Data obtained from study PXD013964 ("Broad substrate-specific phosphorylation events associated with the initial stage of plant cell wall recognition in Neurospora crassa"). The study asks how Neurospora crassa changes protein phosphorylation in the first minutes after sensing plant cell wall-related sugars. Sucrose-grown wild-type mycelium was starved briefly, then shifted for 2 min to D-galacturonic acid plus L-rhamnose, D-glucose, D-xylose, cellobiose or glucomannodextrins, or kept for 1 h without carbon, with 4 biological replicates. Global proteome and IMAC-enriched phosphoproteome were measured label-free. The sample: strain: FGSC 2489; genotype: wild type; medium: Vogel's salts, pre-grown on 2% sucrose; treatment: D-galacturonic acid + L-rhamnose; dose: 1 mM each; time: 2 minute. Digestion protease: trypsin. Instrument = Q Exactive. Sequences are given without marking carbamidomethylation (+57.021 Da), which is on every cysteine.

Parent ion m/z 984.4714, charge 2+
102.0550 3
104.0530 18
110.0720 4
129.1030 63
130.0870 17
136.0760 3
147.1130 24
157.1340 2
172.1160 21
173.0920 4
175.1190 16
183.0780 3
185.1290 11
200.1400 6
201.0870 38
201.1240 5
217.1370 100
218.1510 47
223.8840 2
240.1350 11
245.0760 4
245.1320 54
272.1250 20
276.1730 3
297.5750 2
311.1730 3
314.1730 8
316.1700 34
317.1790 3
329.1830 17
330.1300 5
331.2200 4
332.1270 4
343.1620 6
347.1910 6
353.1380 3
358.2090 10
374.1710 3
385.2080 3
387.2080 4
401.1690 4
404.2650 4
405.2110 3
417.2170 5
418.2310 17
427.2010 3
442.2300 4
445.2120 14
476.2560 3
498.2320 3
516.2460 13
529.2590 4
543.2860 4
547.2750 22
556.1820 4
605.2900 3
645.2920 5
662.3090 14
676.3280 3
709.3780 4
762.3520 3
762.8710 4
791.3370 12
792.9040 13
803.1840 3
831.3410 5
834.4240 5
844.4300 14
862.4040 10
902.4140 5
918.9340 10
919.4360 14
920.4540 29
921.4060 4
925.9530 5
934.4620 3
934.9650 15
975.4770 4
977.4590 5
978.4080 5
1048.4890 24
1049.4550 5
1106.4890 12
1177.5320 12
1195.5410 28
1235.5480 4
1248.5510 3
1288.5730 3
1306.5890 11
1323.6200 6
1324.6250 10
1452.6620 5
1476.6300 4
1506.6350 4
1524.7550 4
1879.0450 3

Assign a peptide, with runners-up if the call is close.
MLAEAEKFKEEDEAEAK, probability 95%

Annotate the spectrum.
{"147.1130": "y1", "218.1510": "y2", "347.1910": "y3", "418.2310": "y4", "547.2750": "y5", "662.3090": "y6", "791.3370": "y7", "1048.4890": "y9", "1195.5410": "y10", "1323.6200": "y11", "1452.6620": "y12", "762.3520": "y13 2+", "862.4040": "y15 2+", "918.9340": "y16 2+", "245.1320": "b2", "316.1700": "b3", "445.2120": "b4", "516.2460": "b5", "645.2920": "b6", "920.4540": "b8", "129.1030": "y1-H2O", "130.0870": "y1-NH3", "200.1400": "y2-H2O", "201.1240": "y2-NH3", "329.1830": "y3-H2O", "529.2590": "y5-H2O", "1177.5320": "y10-H2O", "427.2010": "b4-H2O", "498.2320": "b5-H2O", "902.4140": "b16-H2O 2+", "217.1370": "a2", "417.2170": "a4", "975.4770": "precursor-H2O 2+", "157.1340": "int. LA-CO", "173.0920": "int. AE-CO", "183.0780": "int. AE-H2O", "185.1290": "int. LA", "201.0870": "int. AE", "245.0760": "int. ED", "272.1250": "int. AEA", "276.1730": "int. KF", "314.1730": "int. LAE", "330.1300": "int. EAE", "385.2080": "int. LAEA", "401.1690": "int. AEAE", "404.2650": "int. KFK", "405.2110": "int. EKF", "102.0550": "imm. E", "104.0530": "imm. M", "919.4360": "y16 2+ 13C"}